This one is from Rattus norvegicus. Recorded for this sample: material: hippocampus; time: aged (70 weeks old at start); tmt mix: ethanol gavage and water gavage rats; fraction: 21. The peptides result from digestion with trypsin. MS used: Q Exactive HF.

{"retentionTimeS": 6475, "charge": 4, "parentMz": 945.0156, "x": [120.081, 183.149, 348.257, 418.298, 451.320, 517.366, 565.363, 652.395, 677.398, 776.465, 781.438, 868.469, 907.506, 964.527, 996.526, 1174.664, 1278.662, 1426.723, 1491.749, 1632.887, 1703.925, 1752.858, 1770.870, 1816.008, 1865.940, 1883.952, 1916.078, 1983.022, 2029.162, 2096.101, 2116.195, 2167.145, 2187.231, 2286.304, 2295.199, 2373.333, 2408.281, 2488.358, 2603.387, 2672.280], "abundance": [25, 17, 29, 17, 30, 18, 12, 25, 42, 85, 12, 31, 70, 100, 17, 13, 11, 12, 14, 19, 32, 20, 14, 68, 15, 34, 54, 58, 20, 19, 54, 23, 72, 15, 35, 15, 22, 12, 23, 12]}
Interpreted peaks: none made
Top candidate: no confident match
Measured neutral mass: 3776.033 Da